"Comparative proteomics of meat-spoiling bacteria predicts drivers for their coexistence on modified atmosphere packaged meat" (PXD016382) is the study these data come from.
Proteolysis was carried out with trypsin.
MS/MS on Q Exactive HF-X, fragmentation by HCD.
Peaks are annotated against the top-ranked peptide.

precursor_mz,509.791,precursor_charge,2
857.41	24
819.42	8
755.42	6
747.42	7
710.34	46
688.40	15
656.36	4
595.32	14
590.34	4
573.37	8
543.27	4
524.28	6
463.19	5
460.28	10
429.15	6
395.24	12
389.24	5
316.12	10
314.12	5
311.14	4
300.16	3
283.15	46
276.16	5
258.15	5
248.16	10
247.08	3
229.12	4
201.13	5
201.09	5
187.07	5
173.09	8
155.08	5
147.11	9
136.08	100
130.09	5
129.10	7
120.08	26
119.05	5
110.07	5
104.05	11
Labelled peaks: 147.11 y1, 747.42 y7, 173.09 b2, 129.10 y1-H2O, 130.09 y1-NH3, 201.13 y2-NH3, 155.08 b2-H2O, 104.05 imm M
Interpretation: ATVGVLMEAK
Est. probability: 90%
Not ruled out: none
Elemental formula: C44H79N11O14S; Backbone bonds with an ion: 3 of 9; Stretches of unproven order: A1-T2, G4-A9